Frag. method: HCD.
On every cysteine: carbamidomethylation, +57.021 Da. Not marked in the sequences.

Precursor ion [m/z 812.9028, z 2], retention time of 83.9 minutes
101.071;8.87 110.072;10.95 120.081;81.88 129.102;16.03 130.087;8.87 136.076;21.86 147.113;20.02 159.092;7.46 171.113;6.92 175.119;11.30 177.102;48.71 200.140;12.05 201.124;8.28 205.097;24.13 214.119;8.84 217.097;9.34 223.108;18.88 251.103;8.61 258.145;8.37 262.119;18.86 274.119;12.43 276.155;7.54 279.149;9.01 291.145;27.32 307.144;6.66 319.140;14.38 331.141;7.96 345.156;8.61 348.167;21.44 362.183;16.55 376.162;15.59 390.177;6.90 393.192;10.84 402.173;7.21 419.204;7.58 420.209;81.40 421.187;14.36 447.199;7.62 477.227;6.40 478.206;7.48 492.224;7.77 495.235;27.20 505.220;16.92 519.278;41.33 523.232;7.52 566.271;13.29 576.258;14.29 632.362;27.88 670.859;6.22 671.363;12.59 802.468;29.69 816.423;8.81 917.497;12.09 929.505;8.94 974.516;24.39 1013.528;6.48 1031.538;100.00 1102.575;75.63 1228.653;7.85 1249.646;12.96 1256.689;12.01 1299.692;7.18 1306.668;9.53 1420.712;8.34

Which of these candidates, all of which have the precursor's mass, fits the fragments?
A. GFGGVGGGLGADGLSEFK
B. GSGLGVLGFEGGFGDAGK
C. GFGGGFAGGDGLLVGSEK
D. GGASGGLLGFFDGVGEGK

C fits best. The matched b and y ions number 6 for A, 1 for B, 18 for C and 1 for D.

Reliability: almost certain
Peak identities: 147.113 = y1, 276.155 = y2, 420.209 = y4, 519.278 = y5, 632.362 = y6, 802.468 = y8, 917.497 = y9, 974.516 = y10, 1031.538 = y11, 1102.575 = y12, 1249.646 = y13, 1306.668 = y14, 1420.712 = y16, 205.097 = b2, 262.119 = b3, 319.140 = b4, 376.162 = b5, 523.232 = b6, 129.102 = y1-H2O, 130.087 = y1-NH3, 258.145 = y2-H2O, 1013.528 = y11-H2O, 505.220 = b6-H2O, 576.258 = b7-H2O, 177.102 = a2, 291.145 = a4, 348.167 = a5, 495.235 = a6, 171.113 = internal GL, 120.081 = F immonium